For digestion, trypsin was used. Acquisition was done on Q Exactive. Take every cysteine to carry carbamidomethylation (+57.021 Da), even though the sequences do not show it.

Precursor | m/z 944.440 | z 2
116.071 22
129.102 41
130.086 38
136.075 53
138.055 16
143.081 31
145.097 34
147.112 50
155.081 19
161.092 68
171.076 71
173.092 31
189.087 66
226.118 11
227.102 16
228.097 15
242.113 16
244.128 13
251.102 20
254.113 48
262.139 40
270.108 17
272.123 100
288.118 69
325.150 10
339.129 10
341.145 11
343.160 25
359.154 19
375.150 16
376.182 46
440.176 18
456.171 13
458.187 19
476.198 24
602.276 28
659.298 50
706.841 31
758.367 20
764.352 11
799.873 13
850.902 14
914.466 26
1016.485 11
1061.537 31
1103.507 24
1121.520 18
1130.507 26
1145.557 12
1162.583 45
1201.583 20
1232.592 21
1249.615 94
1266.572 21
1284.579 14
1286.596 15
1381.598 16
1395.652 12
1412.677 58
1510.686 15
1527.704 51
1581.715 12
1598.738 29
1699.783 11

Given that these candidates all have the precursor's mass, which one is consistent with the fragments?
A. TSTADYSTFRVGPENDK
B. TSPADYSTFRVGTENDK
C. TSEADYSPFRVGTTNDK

The peptide is TSTADYSTFRVGPENDK (A).

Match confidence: 99%
Peaks accounted for: 272.123 b3-H2O+, 1249.615 y11+, 171.076 b2-H2O+, 288.118 int. TAD, 161.092 a2+, 189.087 b2+, 1412.677 y12+, 136.075 immonium Y, 1527.704 y13+, 659.298 y6+, 147.112 y1+, 376.182 y3+, 1162.583 y10+, 129.102 y1-H2O+, 262.139 y2+, 130.086 y1-NH3+, 145.097 int. TA-CO, 706.841 y12++, 173.092 int. TA, 1061.537 y9+, 1598.738 y14+, 602.276 y5+, 914.466 y8+, 1130.507 b10+, 343.160 b4-H2O+, 476.198 b5+, 1232.592 y11-NH3+, 758.367 y7+, 251.102 int. YS, 155.081 int. GP, 458.187 b5-H2O+, 359.154 y3-NH3+, 270.108 int. TAD-H2O, 227.102 int. PE, 375.150 int. STAD, 1286.596 b12+, 1510.686 y13-NH3+, 799.873 y14++, 244.128 y2-H2O+, 456.171 int. PEND, 1145.557 y10-NH3+, 1581.715 y14-NH3+, 1395.652 y12-NH3+, 341.145 int. PEN, 764.352 y13++, 1699.783 y15+